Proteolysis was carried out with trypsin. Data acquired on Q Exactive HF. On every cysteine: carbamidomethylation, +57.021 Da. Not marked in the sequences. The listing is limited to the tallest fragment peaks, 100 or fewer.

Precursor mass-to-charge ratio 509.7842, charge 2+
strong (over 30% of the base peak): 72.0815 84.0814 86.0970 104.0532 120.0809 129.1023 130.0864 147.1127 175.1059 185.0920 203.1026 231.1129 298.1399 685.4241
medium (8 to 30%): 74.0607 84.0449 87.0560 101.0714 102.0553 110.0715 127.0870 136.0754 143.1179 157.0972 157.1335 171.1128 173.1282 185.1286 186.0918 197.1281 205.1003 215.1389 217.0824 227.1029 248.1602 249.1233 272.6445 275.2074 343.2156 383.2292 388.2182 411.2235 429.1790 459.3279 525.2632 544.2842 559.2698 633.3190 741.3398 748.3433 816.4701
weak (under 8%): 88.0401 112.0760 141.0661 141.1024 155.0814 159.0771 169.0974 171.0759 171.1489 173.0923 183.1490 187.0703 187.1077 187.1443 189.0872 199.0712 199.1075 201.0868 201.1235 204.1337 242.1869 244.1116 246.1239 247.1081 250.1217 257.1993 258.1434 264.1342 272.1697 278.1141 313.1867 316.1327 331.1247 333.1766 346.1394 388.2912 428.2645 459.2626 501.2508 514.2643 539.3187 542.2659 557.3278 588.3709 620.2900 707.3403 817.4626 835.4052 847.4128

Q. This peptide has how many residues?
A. The peptide has 9 residues.

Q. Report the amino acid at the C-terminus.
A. K = lysine.

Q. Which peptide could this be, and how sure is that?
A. TTMPEALKK
Est. probability: 99%

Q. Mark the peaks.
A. 86.0970 (imm. L/I) | 104.0532 (imm. M) | 129.1023 (y1-18) | 685.4241 (y6) | 130.0864 (y1-17) | 185.0920 (b2-18) | 84.0814 (imm. K-17) | 203.1026 (b2) | 147.1127 (y1) | 175.1059 (a2) | 298.1399 (internal-PEA) | 74.0607 (a1) | 411.2235 (internal-PEAL) | 343.2156 (y6^2) | 84.0449 (imm. E-18) | 102.0553 (imm. E) | 275.2074 (y2) | 816.4701 (y7) | 459.3279 (y4) | 429.1790 (internal-MPEA) | 316.1327 (b3-18) | 539.3187 (internal-PEALK) | 588.3709 (y5) | 388.2912 (y3) | 257.1993 (y2-18) | 459.2626 (y8^2)